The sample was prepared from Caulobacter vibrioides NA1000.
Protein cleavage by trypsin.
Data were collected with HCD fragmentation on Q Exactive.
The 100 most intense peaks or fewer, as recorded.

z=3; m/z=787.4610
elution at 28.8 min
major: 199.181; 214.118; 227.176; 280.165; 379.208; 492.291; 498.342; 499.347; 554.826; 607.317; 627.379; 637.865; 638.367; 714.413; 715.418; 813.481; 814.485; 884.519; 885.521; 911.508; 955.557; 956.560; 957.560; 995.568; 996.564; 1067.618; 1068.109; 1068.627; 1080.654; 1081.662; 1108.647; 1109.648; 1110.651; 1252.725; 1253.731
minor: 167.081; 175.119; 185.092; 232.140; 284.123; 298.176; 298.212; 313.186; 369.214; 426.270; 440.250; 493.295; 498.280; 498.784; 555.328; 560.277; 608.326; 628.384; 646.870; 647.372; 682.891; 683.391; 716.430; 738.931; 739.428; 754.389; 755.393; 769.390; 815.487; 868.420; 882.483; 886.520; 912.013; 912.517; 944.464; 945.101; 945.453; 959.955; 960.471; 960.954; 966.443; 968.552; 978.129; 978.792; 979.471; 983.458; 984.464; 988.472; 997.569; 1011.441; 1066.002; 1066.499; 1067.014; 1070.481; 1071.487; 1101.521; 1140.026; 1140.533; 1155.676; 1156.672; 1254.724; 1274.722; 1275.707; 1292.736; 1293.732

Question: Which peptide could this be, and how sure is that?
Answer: ILAQLGRENLPSIAAVSEPILR
Probability: 0.99

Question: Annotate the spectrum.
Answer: 714.413 y6; 1108.647 b10; 955.557 y9; 884.519 y8; 813.481 y7; 1109.648 b10+i; 498.342 y4; 885.521 y8+i; 956.560 y9+i; 715.418 y6+i; 814.485 y7+i; 995.568 b9; 1252.725 y12; 627.379 y5; 554.826 b10^2; 199.181 a2; 1080.654 a10; 638.367 b12-17^2; 1253.731 y12+i; 227.176 b2; 996.564 b9+i; 911.508 y17^2; 1110.651 b10+2i; 1081.662 a10+i; 1067.618 y20^2; 280.165 int(LPS-18); 637.865 b12-18^2; 499.347 y4+i; 957.560 y9+2i; 369.214 int(PSIA); 1155.676 y11; 185.092 int(PS); 175.119 y1; 555.328 b10^2+i; 498.280 b9^2; 1254.724 y12+2i; 167.081 int(PS-18); 1292.736 b12; 298.176 int(LPS); 426.270 b4; 498.784 b9^2+i; 646.870 b12^2; 912.517 y17^2+2i; 912.013 y17^2+i; 647.372 b12^2+i; 1274.722 b12-18; 1156.672 y11+i; 886.520 y8+2i; 739.428 b14^2+i; 1293.732 b12+i; 738.931 b14^2; 1275.707 b12-17; 628.384 y5+i; 815.487 y7+2i; 298.212 b3; 440.250 int(PSIAA); 997.569 b9+2i
Probably mixed in: GGVVNAFDREPDRWLGNSTSDNFDLFGR [z=4] - 214.118 b3; 232.140 y2; 313.186 b4; 379.208 y3; 492.291 y4; 607.317 y5; 754.389 y6; 983.458 y8